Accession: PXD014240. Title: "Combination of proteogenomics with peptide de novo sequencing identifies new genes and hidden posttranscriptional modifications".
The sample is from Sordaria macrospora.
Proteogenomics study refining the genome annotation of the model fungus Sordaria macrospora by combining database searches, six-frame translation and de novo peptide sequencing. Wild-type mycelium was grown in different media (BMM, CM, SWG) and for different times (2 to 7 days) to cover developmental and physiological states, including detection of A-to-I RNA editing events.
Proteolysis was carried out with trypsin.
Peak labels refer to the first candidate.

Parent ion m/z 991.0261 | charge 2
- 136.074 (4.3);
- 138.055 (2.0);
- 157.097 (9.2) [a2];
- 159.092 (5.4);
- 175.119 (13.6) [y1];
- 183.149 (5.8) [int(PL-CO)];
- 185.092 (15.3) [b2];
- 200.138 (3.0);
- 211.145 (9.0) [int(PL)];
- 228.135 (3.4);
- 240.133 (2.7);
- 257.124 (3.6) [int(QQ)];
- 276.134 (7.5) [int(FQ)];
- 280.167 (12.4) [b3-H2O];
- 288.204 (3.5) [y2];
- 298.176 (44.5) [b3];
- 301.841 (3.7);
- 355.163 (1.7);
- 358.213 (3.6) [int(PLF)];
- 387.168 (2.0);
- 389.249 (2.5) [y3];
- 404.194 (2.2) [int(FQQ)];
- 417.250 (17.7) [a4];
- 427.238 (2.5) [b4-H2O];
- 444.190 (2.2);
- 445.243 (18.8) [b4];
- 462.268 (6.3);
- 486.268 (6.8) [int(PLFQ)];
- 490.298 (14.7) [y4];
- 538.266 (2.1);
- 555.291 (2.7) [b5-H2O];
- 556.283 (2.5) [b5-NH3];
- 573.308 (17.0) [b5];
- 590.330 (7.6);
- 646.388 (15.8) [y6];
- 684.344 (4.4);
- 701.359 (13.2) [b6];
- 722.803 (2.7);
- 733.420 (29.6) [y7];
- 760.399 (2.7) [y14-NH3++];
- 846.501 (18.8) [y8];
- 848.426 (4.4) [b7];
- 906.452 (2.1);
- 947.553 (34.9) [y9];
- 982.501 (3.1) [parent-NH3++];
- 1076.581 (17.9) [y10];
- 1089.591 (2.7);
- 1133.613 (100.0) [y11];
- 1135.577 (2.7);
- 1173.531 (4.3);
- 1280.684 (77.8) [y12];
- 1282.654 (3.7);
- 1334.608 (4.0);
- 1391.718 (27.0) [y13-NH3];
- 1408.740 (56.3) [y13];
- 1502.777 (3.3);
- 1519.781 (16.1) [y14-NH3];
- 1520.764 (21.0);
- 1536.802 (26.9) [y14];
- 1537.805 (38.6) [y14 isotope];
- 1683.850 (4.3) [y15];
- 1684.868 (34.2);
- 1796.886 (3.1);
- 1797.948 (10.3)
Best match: SPLFQQFGETLSGVTTIR
Estimated confidence: confident, 99%
Calculated monoisotopic mass: 1980.0316 Da | Precursor error: +3.0 ppm | Bond coverage: 15 of 17 | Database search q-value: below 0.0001 | Measured neutral mass: 1980.038 Da